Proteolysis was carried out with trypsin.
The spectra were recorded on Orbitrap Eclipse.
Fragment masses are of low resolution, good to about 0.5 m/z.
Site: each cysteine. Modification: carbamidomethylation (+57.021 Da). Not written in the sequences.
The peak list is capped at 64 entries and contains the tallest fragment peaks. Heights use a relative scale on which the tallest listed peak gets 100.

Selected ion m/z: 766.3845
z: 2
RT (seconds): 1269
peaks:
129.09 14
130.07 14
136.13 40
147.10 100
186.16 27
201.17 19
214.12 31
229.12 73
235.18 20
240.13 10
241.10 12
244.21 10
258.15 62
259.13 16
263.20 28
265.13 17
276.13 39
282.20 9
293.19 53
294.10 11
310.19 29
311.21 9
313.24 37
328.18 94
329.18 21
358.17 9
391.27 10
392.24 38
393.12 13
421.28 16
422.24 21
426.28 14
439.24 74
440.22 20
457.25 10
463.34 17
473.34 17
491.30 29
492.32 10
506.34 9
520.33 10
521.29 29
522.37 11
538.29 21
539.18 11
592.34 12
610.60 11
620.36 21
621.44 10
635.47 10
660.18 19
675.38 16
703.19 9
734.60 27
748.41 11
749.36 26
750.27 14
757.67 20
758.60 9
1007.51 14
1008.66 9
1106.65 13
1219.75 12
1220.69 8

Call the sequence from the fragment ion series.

Since the precursor at m/z 766.3845 has charge 2+, its neutral mass is 1530.754 Da.

y series, reading in from the C-terminus, initial value water plus a proton (19.018):
y1 147.10: +128.08 = K/Q
y2 244.21: +97.11 = P
y3 391.27: +147.06 = perhaps F, or M(+15.99)
y4 506.34: +115.07 = D
y5 635.47: +129.13 = E
y? 1007.51: +372.04 = perhaps W + W
y? 1106.65: +99.14 = V
y? 1219.75: +113.10 = L/I
Final y -> MH+: 312.01 = perhaps R + R

b series (read from the N-terminus; start 1.007, a proton):
b2 214.12: +213.11 = a gap, perhaps G + R, or N + V
b3 313.24: +99.12 = V
b4 426.28: +113.04 = L/I

Together the steps give [213.11]VLV[372.04]ED[147.06]P(K/Q), with each open stretch written as its mass. L stands for leucine or isoleucine, which have the same mass.

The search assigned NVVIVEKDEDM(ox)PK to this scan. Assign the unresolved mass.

213.11 Da is NV, whose residues add up to 213.111.
372.04 Da is EKD, whose residues add up to 372.164.
147.06 Da is M(ox), whose residues add up to 147.035.
The whole peptide comes to 1530.760 Da, against 1530.754 measured.

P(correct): 0.99
Assignments: y1 = 147.10; b7++ = 392.24; b3 = 313.24; b2 = 214.12; a2 = 186.16; precursor-H2O++ = 757.67; y1-NH3 = 130.07; b4 = 426.28; y8 = 1007.51; y1-H2O = 129.09; y9 = 1106.65; y10 = 1219.75; y2 = 244.21; y3 = 391.27; y5 = 635.47; y8 13C = 1008.66; y4 = 506.34; y10 13C = 1220.69